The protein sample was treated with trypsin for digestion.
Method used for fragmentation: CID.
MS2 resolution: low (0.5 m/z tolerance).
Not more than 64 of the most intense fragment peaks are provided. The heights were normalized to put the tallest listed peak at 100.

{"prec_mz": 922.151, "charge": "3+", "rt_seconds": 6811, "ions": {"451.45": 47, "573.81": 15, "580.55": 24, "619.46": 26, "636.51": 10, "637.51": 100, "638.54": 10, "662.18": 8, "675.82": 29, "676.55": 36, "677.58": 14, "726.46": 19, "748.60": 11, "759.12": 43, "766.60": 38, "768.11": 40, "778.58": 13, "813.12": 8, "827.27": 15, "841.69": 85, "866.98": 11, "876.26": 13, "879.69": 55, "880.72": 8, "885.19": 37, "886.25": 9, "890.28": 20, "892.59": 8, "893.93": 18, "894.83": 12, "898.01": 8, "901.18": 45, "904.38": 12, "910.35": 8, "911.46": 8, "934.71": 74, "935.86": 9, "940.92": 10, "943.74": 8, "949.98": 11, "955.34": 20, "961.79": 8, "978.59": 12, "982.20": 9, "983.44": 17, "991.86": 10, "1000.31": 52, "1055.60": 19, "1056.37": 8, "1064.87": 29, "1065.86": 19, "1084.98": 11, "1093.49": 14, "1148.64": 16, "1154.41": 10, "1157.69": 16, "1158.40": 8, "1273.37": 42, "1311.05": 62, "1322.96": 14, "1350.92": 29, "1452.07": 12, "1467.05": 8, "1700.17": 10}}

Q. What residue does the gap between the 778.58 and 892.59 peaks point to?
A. The peaks are 114.01 apart, matching asparagine (N) with residue mass 114.04.

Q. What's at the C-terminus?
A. Lysine, written K.

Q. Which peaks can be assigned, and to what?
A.
y1: 451.45
y2: 580.55
y3: 637.51
y4: 766.60
y5: 879.69
b5: 778.58
b6: 892.59
b11: 1350.92
b12 2+: 726.46
b16 2+: 943.74
b17 2+: 1000.31
b18 2+: 1064.87
b19 2+: 1093.49
b20 2+: 1157.69
y4-H2O: 748.60
y6-NH3: 961.79
b13-H2O 2+: 768.11
b14-H2O 2+: 841.69
b15-H2O 2+: 885.19
b16-H2O 2+: 934.71
b10 2+ or y3-H2O: 619.46
y6 or a8: 978.59
b9-H2O or b20-H2O 2+: 1148.64
y3 iso1: 638.54
y5 iso1: 880.72

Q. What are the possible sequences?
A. (tmtpro)-SASLDNGGC(cam)ALTTFSVLEGEK(tmtpro) (firm)

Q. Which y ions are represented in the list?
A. y1, y2, y3, y4 and y5.

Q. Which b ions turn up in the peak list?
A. b5, b6, b11, b12, b16, b17, b18, b19 and b20.

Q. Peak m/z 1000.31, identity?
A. The peak at m/z 1000.31 is b17 2+: the first 17 residues (SASLDNGGCALTTFSVL), charge 2+.